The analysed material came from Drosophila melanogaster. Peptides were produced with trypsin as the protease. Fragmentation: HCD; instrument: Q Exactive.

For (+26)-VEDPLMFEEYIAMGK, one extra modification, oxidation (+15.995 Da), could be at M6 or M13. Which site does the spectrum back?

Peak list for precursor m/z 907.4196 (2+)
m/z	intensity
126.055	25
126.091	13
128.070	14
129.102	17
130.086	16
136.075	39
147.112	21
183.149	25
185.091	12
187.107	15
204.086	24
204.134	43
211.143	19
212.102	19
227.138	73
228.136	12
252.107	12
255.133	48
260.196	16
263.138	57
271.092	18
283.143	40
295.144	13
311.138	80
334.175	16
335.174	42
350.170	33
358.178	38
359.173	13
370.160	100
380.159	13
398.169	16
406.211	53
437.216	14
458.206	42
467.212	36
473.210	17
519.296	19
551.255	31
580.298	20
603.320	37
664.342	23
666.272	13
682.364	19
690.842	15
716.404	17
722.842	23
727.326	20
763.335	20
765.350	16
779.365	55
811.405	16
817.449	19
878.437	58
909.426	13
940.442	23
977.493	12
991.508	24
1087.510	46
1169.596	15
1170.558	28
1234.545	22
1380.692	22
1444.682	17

Site = M6; peptide = (+26)-VEDPLM(ox)FEEYIAMGK. Evidence: y_3 at 335.174, y_4 at 406.211 and y_9 at 1087.510. Fits M6. Does not fit M13.

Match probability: 90%
Fragment ions:
- 147.112: y_1
- 204.134: y_2
- 335.174: y_3
- 406.211: y_4
- 519.296: y_5
- 682.364: y_6
- 811.405: y_7
- 940.442: y_8
- 1087.510: y_9
- 1234.545: y_10
- 1444.682: y_12
- 722.842: y_12++
- 126.091: b_1
- 255.133: b_2
- 370.160: b_3
- 467.212: b_4
- 580.298: b_5
- 727.326: b_6
- 129.102: y_1-H2O
- 130.086: y_1-NH3
- 187.107: y_2-NH3
- 1380.692: y_12-CH4SO
- 690.842: y_12-CH4SO++
- 227.138: a_2
- 183.149: internal-PL-CO
- 211.143: internal-PL
- 358.178: internal-PLM(ox)
- 763.335: internal-PLM(ox)FEE
- 136.075: Imm-Y